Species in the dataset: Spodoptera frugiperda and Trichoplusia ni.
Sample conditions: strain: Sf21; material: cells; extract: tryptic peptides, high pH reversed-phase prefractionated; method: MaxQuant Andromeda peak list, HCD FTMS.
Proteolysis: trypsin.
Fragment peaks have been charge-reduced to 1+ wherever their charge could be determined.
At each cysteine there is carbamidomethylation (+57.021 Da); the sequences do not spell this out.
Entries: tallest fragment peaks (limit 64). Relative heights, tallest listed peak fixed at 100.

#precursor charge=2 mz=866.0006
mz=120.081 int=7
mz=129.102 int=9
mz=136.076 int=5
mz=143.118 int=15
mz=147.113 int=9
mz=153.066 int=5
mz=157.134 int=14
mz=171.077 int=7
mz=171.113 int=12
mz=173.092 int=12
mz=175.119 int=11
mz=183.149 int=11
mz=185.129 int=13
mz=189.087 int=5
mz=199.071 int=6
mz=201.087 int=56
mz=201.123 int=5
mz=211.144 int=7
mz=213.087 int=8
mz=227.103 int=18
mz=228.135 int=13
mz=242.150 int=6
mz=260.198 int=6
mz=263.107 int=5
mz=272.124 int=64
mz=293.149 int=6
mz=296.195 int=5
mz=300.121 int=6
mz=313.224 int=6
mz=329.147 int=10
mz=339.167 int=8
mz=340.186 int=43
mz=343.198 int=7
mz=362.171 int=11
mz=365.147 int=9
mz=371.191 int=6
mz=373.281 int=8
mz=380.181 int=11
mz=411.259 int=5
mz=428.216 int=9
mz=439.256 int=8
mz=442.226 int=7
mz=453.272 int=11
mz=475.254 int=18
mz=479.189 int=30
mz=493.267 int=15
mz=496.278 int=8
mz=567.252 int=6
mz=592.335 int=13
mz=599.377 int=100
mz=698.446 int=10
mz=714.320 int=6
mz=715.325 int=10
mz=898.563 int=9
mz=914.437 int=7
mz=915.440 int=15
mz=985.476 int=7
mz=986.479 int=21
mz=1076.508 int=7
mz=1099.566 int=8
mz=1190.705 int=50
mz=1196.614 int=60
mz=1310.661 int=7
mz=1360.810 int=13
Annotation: nothing assigned
Ranked matches: not identified
Observed mass: 1729.987 Da